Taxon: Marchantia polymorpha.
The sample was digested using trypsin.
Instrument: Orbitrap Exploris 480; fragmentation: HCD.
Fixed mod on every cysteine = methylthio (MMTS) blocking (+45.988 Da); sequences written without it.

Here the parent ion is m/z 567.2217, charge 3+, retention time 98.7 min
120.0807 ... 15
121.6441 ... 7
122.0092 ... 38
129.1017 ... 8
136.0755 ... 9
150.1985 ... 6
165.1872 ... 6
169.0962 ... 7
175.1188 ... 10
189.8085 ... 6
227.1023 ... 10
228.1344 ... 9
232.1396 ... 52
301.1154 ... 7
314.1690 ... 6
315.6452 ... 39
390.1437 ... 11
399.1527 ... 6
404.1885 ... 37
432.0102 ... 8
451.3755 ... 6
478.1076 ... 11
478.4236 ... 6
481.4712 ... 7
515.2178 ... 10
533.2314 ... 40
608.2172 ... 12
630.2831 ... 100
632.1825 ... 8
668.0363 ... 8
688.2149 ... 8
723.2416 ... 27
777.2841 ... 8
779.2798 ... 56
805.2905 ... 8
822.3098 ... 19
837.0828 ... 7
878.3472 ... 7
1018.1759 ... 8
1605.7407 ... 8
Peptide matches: {"SGSCNIDVVCPEGDGR": 0.99}
Chemical formula: C64H106N20O26S4 | Calculated monoisotopic mass: 1698.6470 Da | Mass error: -2.2 ppm | Explained intensity: 71% | Bond coverage: 9 of 15 | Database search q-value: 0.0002 | Protein: Protease 1 (P15636) | Stretches of unproven order: S1-I6, G13-D14
Fragment matches:
y1 +R	175.1188
y2 +G	232.1396
y4 +GD	404.1885
y5 +E	533.2314
y6 +P	630.2831
y6(2+)	315.6452
y7 +C	779.2798
y7(2+)	390.1437
y8 +V	878.3472
b6	608.2172
b7 +D	723.2416
b8 +V	822.3098
y5-H2O	515.2178
b5-NH3	478.1076
b8-NH3	805.2905
int(PE)	227.1023
int(NI)	228.1344
int(DVV)	314.1690
int(PEGD)	399.1527